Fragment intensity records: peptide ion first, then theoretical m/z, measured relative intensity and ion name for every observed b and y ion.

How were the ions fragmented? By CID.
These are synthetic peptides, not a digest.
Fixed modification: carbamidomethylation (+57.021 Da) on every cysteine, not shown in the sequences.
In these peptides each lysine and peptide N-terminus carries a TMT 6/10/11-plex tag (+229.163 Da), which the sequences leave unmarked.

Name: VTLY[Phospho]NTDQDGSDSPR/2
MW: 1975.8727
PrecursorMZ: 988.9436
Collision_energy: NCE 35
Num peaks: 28
329.239 13 b(1)
359.204 46 y(3)
430.286 10 b(2)
431.188 2 y(8)(2+)
474.231 2 y(4)
543.370 10 b(3)
561.263 3 y(5)
618.284 100 y(6)
733.311 9 y(7)
774.304 1 y(13)(2+)
786.400 7 b(4)
861.370 60 y(8)
900.443 9 b(5)
976.397 4 y(9)
1001.491 3 b(6)
1077.444 7 y(10)
1116.518 76 b(7)
1191.487 9 y(11)
1244.576 10 b(8)
1359.603 75 b(9)
1416.625 5 b(10)
1434.517 8 y(12)
1503.657 2 b(11)
1547.601 6 y(13)
1618.683 42 b(12)
1648.649 21 y(14)
1705.716 4 b(13)
1802.768 3 b(14)

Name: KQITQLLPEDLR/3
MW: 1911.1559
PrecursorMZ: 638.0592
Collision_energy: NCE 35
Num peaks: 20
288.203 34 y(2)
358.247 2 b(2)(2+)
403.230 1 y(3)
414.789 4 b(3)(2+)
465.313 4 b(4)(2+)
529.342 18 b(5)(2+)
585.884 28 b(6)(2+)
587.428 2 b(1)
629.325 5 y(5)
642.426 28 b(7)(2+)
742.409 3 y(6)
755.474 4 b(9)(2+)
812.987 100 b(10)(2+)
828.571 1 b(3)
855.493 2 y(7)
869.529 1 b(11)(2+)
929.618 1 b(4)
1084.600 2 y(9)
1170.761 2 b(6)
1283.845 3 b(7)

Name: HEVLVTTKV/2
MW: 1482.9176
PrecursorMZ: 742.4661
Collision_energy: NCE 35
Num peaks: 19
339.223 9 y(4)(2+)
367.229 33 b(1)
454.774 3 b(6)(2+)
475.344 17 y(2)
494.834 2 y(7)(2+)
496.272 56 b(2)
505.298 2 b(7)(2+)
576.392 24 y(3)
595.340 56 b(3)
677.440 68 y(4)
683.927 100 b(8)(2+)
708.424 56 b(4)
776.508 54 y(5)
807.493 43 b(5)
889.592 65 y(6)
908.540 8 b(6)
988.660 68 y(7)
1009.588 4 b(7)
1117.703 49 y(8)

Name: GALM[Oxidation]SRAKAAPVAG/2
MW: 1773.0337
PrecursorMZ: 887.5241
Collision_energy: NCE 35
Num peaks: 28
287.192 3 b(1)
343.198 11 y(4)
358.229 10 b(2)
414.235 5 y(5)
457.287 2 y(8)(2+)
471.313 10 b(3)
535.338 6 y(9)(2+)
578.854 6 y(10)(2+)
618.348 3 b(4)
645.392 19 b(8)(2+)
680.910 43 b(9)(2+)
705.380 3 b(5)
708.913 11 y(12)(2+)
716.429 90 b(10)(2+)
744.432 3 y(13)(2+)
764.955 19 b(11)(2+)
814.490 90 b(12)(2+)
842.530 10 y(7)
850.008 100 b(13)(2+)
861.481 5 b(6)
913.567 13 y(8)
932.518 3 b(7)
1069.668 6 y(9)
1156.700 11 y(10)
1289.776 3 b(8)
1303.735 3 y(11)
1360.813 6 b(9)
1431.851 21 b(10)

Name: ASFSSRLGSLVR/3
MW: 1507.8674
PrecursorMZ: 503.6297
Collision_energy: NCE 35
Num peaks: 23
175.119 22 y(1)
274.187 3 y(2)
301.207 4 b(1)
322.708 1 y(6)(2+)
387.271 3 y(3)
388.239 7 b(2)
400.759 5 y(7)(2+)
433.240 30 b(6)(2+)
444.275 4 y(8)(2+)
474.303 8 y(4)
487.791 13 y(9)(2+)
489.782 8 b(7)(2+)
518.293 3 b(8)(2+)
531.325 34 y(5)
535.308 11 b(3)
561.325 15 y(10)(2+)
604.841 45 y(11)(2+)
618.351 62 b(10)(2+)
622.340 11 b(4)
644.409 33 y(6)
667.885 100 b(11)(2+)
709.372 6 b(5)
1235.695 2 b(10)